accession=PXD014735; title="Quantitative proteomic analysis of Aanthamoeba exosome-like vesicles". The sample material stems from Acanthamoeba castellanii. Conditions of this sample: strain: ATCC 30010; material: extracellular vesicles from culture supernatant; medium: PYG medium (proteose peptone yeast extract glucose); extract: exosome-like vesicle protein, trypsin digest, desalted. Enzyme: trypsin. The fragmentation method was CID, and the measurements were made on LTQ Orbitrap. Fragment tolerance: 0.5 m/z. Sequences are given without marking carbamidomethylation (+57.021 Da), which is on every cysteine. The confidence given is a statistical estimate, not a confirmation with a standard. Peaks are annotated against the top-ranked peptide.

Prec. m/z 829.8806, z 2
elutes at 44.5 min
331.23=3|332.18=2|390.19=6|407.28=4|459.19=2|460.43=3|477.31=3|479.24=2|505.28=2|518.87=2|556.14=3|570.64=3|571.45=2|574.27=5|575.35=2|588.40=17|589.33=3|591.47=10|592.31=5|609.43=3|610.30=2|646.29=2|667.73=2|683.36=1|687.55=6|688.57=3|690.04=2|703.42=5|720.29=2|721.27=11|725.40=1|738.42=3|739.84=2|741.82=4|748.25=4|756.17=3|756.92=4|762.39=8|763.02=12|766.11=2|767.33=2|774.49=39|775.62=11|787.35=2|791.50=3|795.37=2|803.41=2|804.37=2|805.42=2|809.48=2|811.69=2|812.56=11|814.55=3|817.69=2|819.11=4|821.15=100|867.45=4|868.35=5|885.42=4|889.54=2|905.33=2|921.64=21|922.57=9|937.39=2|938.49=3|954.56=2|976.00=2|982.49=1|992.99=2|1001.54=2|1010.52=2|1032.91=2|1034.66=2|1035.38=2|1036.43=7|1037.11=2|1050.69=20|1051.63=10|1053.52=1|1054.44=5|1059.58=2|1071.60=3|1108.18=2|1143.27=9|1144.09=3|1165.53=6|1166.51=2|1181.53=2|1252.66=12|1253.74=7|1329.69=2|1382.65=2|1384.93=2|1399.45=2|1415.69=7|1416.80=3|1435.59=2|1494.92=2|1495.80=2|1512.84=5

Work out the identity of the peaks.
y3 +ALK at 331.23, y4 +E at 460.43, y5 +Q at 588.40, y6 +V at 687.55, y7 +S at 774.49, y8 +F at 921.64, y9 +E at 1050.69, y10 +D at 1165.53, y11 +S at 1252.66, y12 +Y at 1415.69, b3 +QDY at 407.28, b5 +SD at 609.43, b6 +E at 738.42, b7 +F at 885.42, b9 +SV at 1071.60, b3-NH3 at 390.19, b4-NH3 at 477.31, b5-H2O at 591.47, b6-H2O at 720.29, b6-NH3 at 721.27, b7-H2O at 867.45, b7-NH3 at 868.35, b9-NH3 at 1054.44, b13-NH3 at 1495.80, parent-H2O++ at 821.15, y5 isotope at 589.33, y6 isotope at 688.57, y7 isotope at 775.62, y8 isotope at 922.57, y9 isotope at 1051.63, y10 isotope at 1166.51, y11 isotope at 1253.74, y12 isotope at 1416.80

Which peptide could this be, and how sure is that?
QDYSDEFSVQEALK [near certain]

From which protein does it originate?
Proteasome subunit alpha type (ACA1_170940, L8HH61), residues 177 to 190.

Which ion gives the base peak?
At m/z 821.15: parent-H2O++, corresponding to the whole peptide after loss of water.

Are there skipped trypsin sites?
No site was missed.

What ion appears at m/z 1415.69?
The ion y12 accounts for m/z 1415.69: the last 12 residues (YSDEFSVQEALK), charge 1+.